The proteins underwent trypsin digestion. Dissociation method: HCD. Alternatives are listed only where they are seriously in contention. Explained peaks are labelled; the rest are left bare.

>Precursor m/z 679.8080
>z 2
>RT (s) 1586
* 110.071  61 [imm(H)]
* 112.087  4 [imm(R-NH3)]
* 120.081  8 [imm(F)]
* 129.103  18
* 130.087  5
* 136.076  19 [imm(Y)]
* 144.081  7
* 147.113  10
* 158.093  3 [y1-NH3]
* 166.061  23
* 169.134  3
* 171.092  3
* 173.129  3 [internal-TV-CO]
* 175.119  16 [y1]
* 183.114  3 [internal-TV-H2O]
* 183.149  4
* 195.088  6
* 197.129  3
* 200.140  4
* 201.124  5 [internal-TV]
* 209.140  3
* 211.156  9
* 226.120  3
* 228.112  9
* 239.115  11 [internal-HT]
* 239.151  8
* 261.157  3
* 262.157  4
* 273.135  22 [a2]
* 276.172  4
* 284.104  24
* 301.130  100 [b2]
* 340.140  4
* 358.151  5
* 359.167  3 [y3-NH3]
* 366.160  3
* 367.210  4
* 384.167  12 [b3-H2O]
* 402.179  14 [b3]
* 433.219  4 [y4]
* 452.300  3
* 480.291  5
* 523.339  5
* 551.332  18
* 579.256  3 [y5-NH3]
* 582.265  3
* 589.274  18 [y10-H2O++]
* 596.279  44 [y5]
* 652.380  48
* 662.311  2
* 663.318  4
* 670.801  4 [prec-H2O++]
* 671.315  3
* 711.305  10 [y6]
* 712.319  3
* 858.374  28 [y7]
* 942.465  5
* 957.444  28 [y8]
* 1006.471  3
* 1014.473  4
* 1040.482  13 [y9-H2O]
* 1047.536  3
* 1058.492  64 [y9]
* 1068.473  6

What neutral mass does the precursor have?
Neutral mass = 2 × (m/z − 1.00728) = 1357.601 Da.

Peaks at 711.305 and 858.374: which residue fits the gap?
Between the peaks lies a gap of 147.069, matching phenylalanine (F), for which the residue mass is 147.068.

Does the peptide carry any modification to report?
No, there is none to report.

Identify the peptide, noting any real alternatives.
#1 YHTVFDYGNSR - 99%

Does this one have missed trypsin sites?
The peptide contains none.

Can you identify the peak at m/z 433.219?
Identity of m/z 433.219: y4 - the last 4 residues (GNSR), charge 1+.

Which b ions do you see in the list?
b2 and b3.

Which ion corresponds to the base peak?
What appears at m/z 301.130 is b2, namely the first 2 residues (YH), charge 1+.